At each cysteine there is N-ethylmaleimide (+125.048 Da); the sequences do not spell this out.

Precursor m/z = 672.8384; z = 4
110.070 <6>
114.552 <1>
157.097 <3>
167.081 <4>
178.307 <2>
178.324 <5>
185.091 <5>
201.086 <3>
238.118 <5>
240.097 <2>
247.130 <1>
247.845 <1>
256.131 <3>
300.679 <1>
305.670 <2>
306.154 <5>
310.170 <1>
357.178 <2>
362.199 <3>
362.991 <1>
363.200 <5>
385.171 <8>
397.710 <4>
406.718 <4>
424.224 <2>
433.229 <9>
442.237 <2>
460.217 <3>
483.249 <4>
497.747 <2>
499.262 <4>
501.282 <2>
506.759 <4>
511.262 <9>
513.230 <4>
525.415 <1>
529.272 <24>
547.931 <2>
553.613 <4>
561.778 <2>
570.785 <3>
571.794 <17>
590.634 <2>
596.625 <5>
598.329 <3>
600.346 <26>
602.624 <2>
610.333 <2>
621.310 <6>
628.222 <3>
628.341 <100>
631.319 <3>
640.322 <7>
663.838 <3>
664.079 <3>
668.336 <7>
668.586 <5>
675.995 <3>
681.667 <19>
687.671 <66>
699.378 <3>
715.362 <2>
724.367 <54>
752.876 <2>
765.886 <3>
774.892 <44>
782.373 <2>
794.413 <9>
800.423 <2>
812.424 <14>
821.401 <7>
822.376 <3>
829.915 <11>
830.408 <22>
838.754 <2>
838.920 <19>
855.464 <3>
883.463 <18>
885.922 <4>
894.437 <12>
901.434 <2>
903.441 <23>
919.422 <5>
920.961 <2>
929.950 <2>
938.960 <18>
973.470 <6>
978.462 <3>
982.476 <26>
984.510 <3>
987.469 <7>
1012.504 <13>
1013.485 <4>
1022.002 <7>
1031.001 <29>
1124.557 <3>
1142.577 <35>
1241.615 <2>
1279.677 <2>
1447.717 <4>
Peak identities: imm H (110.070), internal PS-CO (157.097), internal PS-H2O (167.081), internal PS (185.091), internal AE (201.086), internal PSA-H2O (238.118), internal PSA (256.131), b6-H2O²⁺ (305.670), internal PAH (306.154), y4 (362.199), b7²⁺ (363.200), internal PSAE (385.171), b8-H2O²⁺ (397.710), b8²⁺ (406.718), b9-H2O²⁺ (433.229), b4 (442.237), y15³⁺ (483.249), b10-H2O²⁺ (497.747), y5 (499.262), b10²⁺ (506.759), b5-H2O (511.262), internal PSAEQ (513.230), b5 (529.272), b11-H2O²⁺ (561.778), b11²⁺ (570.785), y12²⁺ (571.794), b18³⁺ (596.625), a6 (600.346), y18³⁺ (602.624), b6-H2O (610.333), b12²⁺ (621.310), b6 (628.341), y13-H2O²⁺ (631.319), y13²⁺ (640.322), precursor-H2O⁴⁺ (668.336), precursor-NH3⁴⁺ (668.586), y21³⁺ (687.671), y7 (699.378), y15-H2O²⁺ (715.362), y15²⁺ (724.367), y16-H2O²⁺ (765.886), y16²⁺ (774.892), b8-H2O (794.413), y8 (800.423), b8 (812.424), y17-H2O²⁺ (829.915), y17-NH3²⁺ (830.408), y17²⁺ (838.920), a9 (855.464), b9 (883.463), b18-NH3²⁺ (885.922), b18²⁺ (894.437), y18²⁺ (903.441), y19-H2O²⁺ (929.950), y19²⁺ (938.960), y20-H2O²⁺ (973.470), y20²⁺ (982.476), a10 (984.510), b10 (1012.504), y21-H2O²⁺ (1022.002), y21²⁺ (1031.001), y12 (1142.577), b12 (1241.615), y15 (1447.717)
Candidate peptides:
1) RPSTSVPSAEQTPAHPGSTTSLHGSAK (prob. 99%)
Mods: none
Formula: C112H182N36O41
Calculated monoisotopic mass: 2687.3263 Da
Explained intensity: 87%
Backbone bonds with an ion: 16 of 26
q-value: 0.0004
Order not shown by the fragments: R1-T4, P13-A14, P16-S18, S21-L22, G24-K27

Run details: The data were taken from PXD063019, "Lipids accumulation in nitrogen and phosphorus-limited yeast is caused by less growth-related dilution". Organisms in this study: Yarrowia lipolytica and Rhodotorula toruloides. Sample details: strain: IFO0880; material: cells; method: label-free data-dependent acquisition, Orbitrap Fusion Lumos. The peptides come from proteins digested with trypsin. Fragmented by HCD.